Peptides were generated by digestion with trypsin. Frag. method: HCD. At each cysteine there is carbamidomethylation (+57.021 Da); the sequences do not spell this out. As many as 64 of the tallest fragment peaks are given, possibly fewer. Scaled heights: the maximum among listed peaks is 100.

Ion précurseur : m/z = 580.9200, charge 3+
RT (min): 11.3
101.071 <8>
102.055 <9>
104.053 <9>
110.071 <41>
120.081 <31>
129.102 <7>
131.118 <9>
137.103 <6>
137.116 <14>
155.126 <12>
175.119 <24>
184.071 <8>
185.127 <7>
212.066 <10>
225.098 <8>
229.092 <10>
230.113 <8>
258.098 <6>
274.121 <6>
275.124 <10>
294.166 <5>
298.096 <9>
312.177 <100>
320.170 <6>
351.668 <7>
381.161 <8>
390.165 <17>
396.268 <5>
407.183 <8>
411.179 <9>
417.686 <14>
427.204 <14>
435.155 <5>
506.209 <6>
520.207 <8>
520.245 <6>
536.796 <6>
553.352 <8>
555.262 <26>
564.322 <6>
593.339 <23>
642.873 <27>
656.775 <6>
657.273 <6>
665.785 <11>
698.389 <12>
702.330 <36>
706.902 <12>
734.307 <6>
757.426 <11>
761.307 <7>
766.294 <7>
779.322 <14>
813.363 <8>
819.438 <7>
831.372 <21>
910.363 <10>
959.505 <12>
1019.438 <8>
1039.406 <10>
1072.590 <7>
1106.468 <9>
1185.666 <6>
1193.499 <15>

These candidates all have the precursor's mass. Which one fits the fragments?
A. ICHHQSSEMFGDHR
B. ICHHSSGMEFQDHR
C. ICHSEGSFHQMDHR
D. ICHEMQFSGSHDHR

Choose B, ICHHSSGMEFQDHR. The b and y ions that match come to 8 for A, 19 for B, 7 for C and 7 for D.

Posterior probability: 0.90
Fragment assignments: 101.071 -> imm Q, 102.055 -> imm E, 104.053 -> imm M, 110.071 -> imm H, 120.081 -> imm F, 175.119 -> y1, 225.098 -> int HS, 274.121 -> b2, 275.124 -> int HH, 294.166 -> y2-H2O, 298.096 -> int CH, 312.177 -> y2, 351.668 -> y5 2+, 381.161 -> b7-H2O 2+, 390.165 -> b7 2+, 407.183 -> y6-H2O 2+, 411.179 -> b3, 427.204 -> y3, 435.155 -> int CHH, 520.207 -> b9 2+, 555.262 -> y4, 656.775 -> y11-H2O 2+, 657.273 -> y11-NH3 2+, 665.785 -> y11 2+, 702.330 -> y5, 734.307 -> y12 2+, 761.307 -> b7-H2O, 779.322 -> b7, 813.363 -> y6-H2O, 831.372 -> y6, 910.363 -> b8, 1019.438 -> y8, 1039.406 -> b9, 1106.468 -> y9, 1193.499 -> y10